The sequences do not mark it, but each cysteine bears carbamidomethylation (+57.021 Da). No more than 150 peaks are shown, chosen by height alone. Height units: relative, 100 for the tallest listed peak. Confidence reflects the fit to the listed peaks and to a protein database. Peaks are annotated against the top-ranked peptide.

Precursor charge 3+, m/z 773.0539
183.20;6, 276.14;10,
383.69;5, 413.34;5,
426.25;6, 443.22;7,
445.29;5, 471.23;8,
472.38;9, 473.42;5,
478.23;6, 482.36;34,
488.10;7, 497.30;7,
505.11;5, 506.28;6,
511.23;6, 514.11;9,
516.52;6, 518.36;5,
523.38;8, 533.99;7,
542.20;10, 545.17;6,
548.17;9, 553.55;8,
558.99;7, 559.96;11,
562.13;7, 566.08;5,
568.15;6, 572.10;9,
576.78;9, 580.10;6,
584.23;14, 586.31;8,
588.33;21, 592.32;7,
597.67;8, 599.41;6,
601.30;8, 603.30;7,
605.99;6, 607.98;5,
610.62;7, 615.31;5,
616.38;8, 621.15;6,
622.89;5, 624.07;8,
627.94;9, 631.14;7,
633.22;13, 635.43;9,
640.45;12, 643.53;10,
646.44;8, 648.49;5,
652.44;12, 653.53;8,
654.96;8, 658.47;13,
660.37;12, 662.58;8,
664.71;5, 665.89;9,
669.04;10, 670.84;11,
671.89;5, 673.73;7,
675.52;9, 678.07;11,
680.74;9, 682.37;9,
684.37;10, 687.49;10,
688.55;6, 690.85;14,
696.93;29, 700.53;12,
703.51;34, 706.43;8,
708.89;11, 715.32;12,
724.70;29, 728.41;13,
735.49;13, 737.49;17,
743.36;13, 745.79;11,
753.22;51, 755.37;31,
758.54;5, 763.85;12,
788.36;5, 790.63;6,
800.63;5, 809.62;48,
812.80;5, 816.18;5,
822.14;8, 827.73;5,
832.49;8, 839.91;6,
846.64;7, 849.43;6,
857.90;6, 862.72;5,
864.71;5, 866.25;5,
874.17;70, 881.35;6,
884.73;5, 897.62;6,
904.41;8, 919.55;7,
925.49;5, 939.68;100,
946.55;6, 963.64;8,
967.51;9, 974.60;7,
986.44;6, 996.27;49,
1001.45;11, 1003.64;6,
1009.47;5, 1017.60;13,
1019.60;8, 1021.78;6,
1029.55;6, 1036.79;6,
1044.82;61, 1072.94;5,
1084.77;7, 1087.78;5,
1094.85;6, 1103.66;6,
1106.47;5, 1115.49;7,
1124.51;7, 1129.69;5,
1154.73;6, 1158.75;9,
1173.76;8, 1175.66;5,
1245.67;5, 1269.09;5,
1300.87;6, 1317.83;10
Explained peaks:
* 276.14 = y2 +TR
* 660.37 = y6
* 963.64 = y8 +FR
* 482.36 = y8++
* 1175.66 = y10 +PD
* 588.33 = y10++
* 703.51 = y12++ +TE
* 753.22 = y13++ +V
* 809.62 = y14++ +I
* 874.17 = y15++ +E
* 939.68 = y16++ +M
* 996.27 = y17++ +L
* 1044.82 = y18++ +P
* 696.93 = y18+++
* 572.10 = b11++
* 678.07 = b13++ +PD
* 682.37 = b7-H2O
* 669.04 = b13-H2O++
Plausible peptides:
1. AGTPLMEIVTEPDFRSPAETR	0.99
Formula: C100H161N27O34S
Precursor mass error: -0.9 ppm
Bond coverage: 11 of 20
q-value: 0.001

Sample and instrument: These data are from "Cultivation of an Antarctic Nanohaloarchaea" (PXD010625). Sample details: run type: fraction series; organism: Candidatus Nanohaloarchaeum antarcticus with Halorubrum lacusprofundi (enrichment co-culture); material: cells (whole cell protein extract); extract: SDS-PAGE gel slice, in-gel trypsin digest; fraction: gel slice 175-315 kDa. The proteins underwent trypsin digestion. Instrument of acquisition: Orbitrap Fusion Lumos. The fragment scans are low resolution (about ±0.5 m/z).